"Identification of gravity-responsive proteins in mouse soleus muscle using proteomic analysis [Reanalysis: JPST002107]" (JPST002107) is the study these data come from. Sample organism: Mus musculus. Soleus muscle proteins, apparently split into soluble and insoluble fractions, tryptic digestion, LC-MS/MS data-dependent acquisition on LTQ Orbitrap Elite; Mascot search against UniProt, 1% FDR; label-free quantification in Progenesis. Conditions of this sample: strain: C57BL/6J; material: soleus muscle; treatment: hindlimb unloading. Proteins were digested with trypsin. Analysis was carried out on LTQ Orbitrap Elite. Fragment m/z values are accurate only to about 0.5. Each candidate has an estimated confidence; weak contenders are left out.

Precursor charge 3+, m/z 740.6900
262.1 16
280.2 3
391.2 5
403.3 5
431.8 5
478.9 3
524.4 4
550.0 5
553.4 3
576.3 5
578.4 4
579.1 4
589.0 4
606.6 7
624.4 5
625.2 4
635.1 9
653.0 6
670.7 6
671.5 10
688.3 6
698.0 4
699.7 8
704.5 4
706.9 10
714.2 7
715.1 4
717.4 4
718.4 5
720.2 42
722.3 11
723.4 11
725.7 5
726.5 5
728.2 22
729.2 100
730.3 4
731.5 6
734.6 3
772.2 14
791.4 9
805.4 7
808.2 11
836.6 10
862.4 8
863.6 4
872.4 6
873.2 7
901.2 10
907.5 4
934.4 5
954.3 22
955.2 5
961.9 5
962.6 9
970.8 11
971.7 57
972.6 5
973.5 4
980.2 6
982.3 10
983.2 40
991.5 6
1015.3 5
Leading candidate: none found
Observed mass: 2219.048 Da